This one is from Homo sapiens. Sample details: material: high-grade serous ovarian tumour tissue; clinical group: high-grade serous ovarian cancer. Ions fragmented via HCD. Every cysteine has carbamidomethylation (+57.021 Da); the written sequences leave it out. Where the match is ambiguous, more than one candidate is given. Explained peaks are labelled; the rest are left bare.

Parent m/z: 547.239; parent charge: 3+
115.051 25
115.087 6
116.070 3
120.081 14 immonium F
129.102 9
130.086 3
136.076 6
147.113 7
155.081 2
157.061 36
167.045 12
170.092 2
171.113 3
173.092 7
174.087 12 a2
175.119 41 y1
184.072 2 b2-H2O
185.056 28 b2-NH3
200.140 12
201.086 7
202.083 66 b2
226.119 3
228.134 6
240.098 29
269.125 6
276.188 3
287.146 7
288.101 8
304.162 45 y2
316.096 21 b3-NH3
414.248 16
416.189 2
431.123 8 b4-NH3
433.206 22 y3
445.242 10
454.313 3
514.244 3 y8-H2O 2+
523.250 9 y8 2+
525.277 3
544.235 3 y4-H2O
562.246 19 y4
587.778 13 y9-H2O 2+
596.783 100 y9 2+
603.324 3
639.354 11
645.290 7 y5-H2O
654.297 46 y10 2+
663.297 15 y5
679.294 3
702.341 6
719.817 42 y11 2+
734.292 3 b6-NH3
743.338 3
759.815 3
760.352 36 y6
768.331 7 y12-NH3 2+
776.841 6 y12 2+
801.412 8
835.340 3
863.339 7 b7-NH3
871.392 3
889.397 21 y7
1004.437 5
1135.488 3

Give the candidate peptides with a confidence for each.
{"SNMDFREPTEEER": "99%"}

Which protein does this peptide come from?
Eukaryotic translation initiation factor 4H (EIF4H, Q15056), residues 193 to 205.

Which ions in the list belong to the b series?
b2.